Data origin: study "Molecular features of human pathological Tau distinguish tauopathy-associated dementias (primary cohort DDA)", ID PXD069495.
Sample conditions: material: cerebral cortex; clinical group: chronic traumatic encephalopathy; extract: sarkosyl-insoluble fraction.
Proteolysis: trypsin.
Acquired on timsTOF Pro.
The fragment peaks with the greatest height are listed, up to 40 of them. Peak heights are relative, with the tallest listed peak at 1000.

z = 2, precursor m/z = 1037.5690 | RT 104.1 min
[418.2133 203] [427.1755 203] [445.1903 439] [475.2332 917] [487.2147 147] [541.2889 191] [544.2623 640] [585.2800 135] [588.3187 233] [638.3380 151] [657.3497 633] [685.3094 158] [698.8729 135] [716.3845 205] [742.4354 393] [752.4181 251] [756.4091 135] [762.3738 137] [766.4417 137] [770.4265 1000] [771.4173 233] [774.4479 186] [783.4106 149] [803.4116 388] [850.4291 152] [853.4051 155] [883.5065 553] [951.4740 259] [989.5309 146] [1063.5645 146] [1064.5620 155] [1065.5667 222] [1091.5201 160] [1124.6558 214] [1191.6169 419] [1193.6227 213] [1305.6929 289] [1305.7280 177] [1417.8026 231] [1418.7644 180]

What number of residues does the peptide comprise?
Peptide length = 18 residues.

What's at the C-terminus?
Lysine, K.

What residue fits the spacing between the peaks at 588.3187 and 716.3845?
With a residue mass of 128.0586, glutamine (Q) matches the gap of 128.0658.

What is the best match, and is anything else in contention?
DVTEVLILQLFSQIGPC[+71.0371]K
Confidence: 0.99

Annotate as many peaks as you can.
  418.2133 y3
  427.1755 b4-H2O
  445.1903 b4
  475.2332 y4
  544.2623 b5
  588.3187 y5
  657.3497 b6
  716.3845 y6
  742.4354 a7
  752.4181 b7-H2O
  770.4265 b7
  803.4116 y7
  883.5065 b8
  1063.5645 y9
  1064.5620 y9+i
  1124.6558 b10
  1191.6169 y10
  1417.8026 y12

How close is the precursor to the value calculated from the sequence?
Calc. m/z 1037.5663, error +2.6 ppm.

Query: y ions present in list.
y3, y4, y5, y6, y7, y9, y10 and y12.

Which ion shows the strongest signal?
Assignment for m/z 770.4265: b7, i.e. the first 7 residues (DVTEVLI), charge 1+.